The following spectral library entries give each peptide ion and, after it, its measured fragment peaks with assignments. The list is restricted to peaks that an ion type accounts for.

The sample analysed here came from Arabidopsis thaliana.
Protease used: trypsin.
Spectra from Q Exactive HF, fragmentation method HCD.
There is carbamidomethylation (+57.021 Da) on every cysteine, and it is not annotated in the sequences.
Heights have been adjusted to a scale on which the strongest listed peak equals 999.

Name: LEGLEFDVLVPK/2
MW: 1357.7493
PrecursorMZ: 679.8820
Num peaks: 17
102.055 134 imm E
120.081 336 imm F
129.102 289 y1-H2O
130.086 89 y1-NH3
147.112 224 y1
187.072 49 int. EG
215.139 672 a2
226.154 74 y2-H2O
243.134 637 b2
244.165 999 y2
300.155 548 b3
343.233 99 y3
385.243 106 a4
413.235 73 b4
817.474 129 y7
946.517 196 y8
1116.632 328 y10
ID confidence: high

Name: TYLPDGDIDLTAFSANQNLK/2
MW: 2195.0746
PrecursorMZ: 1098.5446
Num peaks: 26
147.113 66 y1
213.087 54 int. PD
237.123 581 a2
260.198 49 y2
265.118 999 b2
270.108 41 int. PDG
374.241 69 y3
378.202 137 b3
385.135 417 int. PDGD
498.219 217 int. PDGDI
502.298 52 y4
613.246 256 int. PDGDID
616.342 121 y5
687.379 129 y6
774.411 365 y7
901.437 72 y17-NH3 2+
909.948 792 y17 2+
921.478 316 y8
966.491 271 y18 2+
992.516 299 y9
1093.565 398 y10
1206.647 195 y11
1321.674 292 y12
1434.757 110 y13
1606.796 62 y15
1818.894 272 y17
ID confidence: high

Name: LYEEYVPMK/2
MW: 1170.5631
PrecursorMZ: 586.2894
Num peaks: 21
102.055 23 imm E
129.102 101 y1-H2O
136.076 999 imm Y
147.113 103 y1
229.100 60 int. PM
249.160 721 a2
259.093 74 int. EE
265.118 76 int. YE-CO
277.155 183 b2
278.154 63 y2
293.112 86 int. YE
357.195 25 y3-H2O
375.206 927 y3
404.144 59 int. YEE-H2O
422.156 131 int. YEE
474.277 27 y4
637.339 65 y5
766.381 115 y6
877.409 25 y7-H2O
895.425 307 y7
1058.487 72 y8
ID confidence: high

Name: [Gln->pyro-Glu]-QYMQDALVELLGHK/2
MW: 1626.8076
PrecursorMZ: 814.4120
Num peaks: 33
101.072 144 imm Q
104.053 618 imm M
129.103 74 y1-H2O
136.076 53 imm Y
147.113 178 y1
195.088 69 int. GH
244.093 426 int. QD
260.107 358 int. MQ
284.171 196 y2
315.131 183 int. QDA
341.193 620 y3
375.133 347 int. MQD
406.143 758 b3
423.169 217 int. YMQ
446.169 62 int. MQDA
454.279 305 y4
534.201 205 b4
567.361 326 y5
602.838 76 y11-H2O 2+
603.334 189 y11-NH3 2+
632.202 132 b5-NH3
649.228 747 b5
678.388 140 y6-H2O
696.406 726 y6
720.263 665 b6
795.474 999 y7
805.900 65 prec-NH3 2+
833.347 221 b7
908.555 623 y8
932.419 71 b8
979.588 579 y9
1094.622 677 y10
1222.673 176 y11
ID confidence: high

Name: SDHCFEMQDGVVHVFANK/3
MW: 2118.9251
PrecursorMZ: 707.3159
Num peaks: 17
110.072 743 imm H
120.081 243 imm F
129.102 999 y1-H2O
147.113 565 y1
261.154 219 y2
340.125 301 b3
358.199 256 y6 2+
479.261 219 y4
485.776 570 y9 2+
500.156 325 b4
578.332 259 y5
701.642 236 prec-NH3 3+
715.388 298 y6
776.261 508 b6
890.921 152 y15 2+
1150.404 180 b9
1306.494 149 b11
ID confidence: high